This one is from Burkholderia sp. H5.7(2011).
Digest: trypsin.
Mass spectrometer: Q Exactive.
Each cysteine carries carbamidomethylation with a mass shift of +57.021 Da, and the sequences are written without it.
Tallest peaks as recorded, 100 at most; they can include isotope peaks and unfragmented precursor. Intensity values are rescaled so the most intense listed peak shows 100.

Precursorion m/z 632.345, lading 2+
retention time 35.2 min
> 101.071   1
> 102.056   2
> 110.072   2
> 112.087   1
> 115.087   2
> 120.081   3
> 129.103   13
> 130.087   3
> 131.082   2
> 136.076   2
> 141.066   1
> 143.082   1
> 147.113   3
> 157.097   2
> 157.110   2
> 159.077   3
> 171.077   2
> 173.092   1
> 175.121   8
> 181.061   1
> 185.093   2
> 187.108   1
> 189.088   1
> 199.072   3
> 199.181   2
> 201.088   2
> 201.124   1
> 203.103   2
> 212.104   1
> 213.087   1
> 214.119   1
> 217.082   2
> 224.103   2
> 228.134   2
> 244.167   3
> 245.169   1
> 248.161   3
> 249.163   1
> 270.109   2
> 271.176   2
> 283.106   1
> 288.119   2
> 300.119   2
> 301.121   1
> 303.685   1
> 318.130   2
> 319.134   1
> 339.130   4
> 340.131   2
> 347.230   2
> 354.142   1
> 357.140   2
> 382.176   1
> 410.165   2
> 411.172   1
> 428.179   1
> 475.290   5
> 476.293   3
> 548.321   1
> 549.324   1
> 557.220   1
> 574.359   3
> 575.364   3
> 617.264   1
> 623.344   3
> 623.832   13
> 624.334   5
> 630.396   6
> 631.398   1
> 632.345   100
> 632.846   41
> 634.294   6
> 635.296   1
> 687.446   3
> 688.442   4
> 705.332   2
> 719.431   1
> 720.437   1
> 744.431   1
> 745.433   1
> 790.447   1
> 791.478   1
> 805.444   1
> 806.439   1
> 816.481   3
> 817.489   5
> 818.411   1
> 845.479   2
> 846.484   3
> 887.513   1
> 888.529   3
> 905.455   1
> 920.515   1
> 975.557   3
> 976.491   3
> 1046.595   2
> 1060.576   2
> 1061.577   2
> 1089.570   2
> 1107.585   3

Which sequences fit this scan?
  RGFSADAISALR (prob. 99%)

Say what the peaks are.
R-NH3 immonium at 112.087; F immonium at 120.081; y(1)-H2O at 157.110; y(1) at 175.121; y(2)-NH3 at 271.176; b(6)-NH3 at 617.264; p-H2O 2+ at 623.344; p-NH3 2+ at 623.832; p-NH3 2+ isotope at 624.334; y(6) at 630.396; y(6) isotope at 631.398; p 2+ at 632.345; p 2+ isotope at 632.846; b(6) at 634.294; b(6) isotope at 635.296; b(7) at 705.332; y(7) at 745.433; b(8) at 818.411; b(9) at 905.455; b(10) at 976.491; a(11) at 1061.577; b(11) at 1089.570; y(11) at 1107.585

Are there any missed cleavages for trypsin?
Number missed: 1, directly after R1.

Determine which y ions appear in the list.
y1, y6, y7 and y11.

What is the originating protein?
Acyl-[acyl-carrier-protein]--UDP-N-acetylglucosamine O-acyltransferase (lpxA, A0AA88Z4A4, Burkholderia cepacia), residues 201 to 212.